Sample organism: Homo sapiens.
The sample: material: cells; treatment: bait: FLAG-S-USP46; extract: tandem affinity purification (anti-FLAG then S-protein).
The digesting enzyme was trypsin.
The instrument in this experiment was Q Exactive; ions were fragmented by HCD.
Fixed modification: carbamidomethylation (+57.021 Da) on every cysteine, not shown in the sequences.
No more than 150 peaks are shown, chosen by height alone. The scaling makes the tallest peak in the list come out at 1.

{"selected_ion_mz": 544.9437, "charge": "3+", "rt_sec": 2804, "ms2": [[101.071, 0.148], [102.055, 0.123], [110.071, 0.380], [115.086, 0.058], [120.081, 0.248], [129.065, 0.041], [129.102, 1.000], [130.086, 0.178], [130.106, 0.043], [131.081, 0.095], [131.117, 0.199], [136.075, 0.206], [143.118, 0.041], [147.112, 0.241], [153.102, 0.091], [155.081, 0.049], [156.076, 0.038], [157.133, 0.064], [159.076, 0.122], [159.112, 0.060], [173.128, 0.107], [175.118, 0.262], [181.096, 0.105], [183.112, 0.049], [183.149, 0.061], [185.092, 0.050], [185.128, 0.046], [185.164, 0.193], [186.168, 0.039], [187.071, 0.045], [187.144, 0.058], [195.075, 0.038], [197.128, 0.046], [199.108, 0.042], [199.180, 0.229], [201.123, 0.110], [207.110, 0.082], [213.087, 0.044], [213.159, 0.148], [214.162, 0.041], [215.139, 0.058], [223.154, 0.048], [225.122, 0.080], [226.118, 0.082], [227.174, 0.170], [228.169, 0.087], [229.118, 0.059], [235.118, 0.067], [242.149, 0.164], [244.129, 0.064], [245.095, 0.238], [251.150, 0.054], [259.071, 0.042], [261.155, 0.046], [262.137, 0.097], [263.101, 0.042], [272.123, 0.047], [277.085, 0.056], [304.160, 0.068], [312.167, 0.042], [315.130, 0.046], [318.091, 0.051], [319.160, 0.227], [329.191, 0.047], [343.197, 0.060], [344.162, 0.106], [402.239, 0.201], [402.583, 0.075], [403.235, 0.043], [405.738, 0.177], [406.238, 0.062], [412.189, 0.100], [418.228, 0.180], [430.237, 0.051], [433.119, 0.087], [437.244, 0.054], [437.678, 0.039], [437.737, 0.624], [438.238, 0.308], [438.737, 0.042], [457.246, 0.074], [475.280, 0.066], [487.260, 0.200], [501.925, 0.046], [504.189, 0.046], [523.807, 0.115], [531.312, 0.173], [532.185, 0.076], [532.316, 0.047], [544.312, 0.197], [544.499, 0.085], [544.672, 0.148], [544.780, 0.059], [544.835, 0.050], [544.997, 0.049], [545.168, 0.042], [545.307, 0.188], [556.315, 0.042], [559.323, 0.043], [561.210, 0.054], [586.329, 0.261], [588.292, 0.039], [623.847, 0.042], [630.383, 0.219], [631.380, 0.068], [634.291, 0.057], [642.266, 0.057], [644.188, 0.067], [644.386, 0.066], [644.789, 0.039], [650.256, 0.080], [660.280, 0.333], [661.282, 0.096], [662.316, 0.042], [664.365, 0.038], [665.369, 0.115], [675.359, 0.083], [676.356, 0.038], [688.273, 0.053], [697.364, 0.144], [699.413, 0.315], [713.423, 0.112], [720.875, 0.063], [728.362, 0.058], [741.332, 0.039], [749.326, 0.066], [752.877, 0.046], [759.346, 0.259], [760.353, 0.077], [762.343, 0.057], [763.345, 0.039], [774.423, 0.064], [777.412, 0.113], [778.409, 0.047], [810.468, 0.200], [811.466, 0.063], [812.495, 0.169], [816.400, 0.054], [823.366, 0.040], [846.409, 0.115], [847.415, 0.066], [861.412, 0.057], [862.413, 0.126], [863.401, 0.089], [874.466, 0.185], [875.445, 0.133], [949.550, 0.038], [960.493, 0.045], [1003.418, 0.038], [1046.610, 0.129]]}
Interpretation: VKDSDDVPM(ox)VLVGN(deam)K, probability 0.98
Molecular formula: C69H117N17O26S | Calculated mass: 1631.8076 Da | Explained intensity: 36% | Bond coverage: 11 of 14 | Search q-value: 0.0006 | Stretches of unproven order: V1-K2, S4-D6
Peaks accounted for:
mz,ion
129.102,y1-H2O
130.086,y1-NH3
130.106,y1-H2O 13C
147.112,y1
228.169,b2
244.129,y2-H2O
262.137,y2
272.123,int. VGN(deam)
318.091,int. DSD
319.160,y3
343.197,b3
344.162,int. VPM(ox)
405.738,y8-CH4SO^2+
406.238,y8-CH4SO^2+ 13C
418.228,y4
433.119,int. DSDD
437.737,y8^2+
438.238,y8^2+ 13C
438.737,y8^2+ 13C2
457.246,int. PM(ox)VL
531.312,y5
532.316,y5 13C
556.315,int. PM(ox)VLV
630.383,y6
631.380,y6 13C
642.266,b6-H2O
660.280,b6
661.282,b6 13C
741.332,b7-H2O
759.346,b7
760.353,b7 13C
777.412,y7
810.468,y8-CH4SO
811.466,y8-CH4SO 13C
874.466,y8